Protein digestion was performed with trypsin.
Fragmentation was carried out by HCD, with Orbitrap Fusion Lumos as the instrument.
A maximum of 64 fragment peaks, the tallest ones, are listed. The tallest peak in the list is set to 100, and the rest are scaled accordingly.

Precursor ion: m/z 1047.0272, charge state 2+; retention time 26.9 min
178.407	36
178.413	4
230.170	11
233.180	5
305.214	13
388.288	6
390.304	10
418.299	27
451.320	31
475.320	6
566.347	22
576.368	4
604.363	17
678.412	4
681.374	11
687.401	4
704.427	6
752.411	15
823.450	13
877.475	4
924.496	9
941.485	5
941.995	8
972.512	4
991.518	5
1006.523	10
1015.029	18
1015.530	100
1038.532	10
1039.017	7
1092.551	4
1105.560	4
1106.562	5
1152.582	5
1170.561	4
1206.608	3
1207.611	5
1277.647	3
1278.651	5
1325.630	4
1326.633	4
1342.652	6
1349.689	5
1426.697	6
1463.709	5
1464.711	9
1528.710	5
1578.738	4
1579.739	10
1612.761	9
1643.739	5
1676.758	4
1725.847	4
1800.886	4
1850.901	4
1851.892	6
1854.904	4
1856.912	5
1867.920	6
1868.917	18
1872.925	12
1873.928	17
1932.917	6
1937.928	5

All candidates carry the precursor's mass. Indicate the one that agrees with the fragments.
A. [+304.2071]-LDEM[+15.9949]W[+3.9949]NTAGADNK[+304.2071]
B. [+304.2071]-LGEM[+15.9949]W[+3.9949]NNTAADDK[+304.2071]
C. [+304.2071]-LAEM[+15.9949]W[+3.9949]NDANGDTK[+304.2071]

Option B.

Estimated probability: 0.90
Assignments: 305.214 [cleaved tag], 390.304 [a1], 418.299 [b1], 451.320 [y1], 475.320 [b2], 566.347 [y2], 576.368 [a3], 604.363 [b3], 681.374 [y3], 687.401 [b4-CH4SO], 752.411 [y4], 823.450 [y5], 877.475 [b5-CH4SO], 924.496 [y6], 991.518 [b6-CH4SO], 1015.029 [precursor-CH4SO 2+], 1038.532 [y7], 1105.560 [b7-CH4SO], 1106.562 [b7-CH4SO 13C], 1152.582 [y8], 1206.608 [b8-CH4SO], 1207.611 [b8-CH4SO 13C], 1277.647 [b9-CH4SO], 1278.651 [b9-CH4SO 13C], 1325.630 [y9-NH3], 1326.633 [y9-NH3 13C], 1342.652 [y9], 1463.709 [b11-CH4SO], 1578.738 [b12-CH4SO]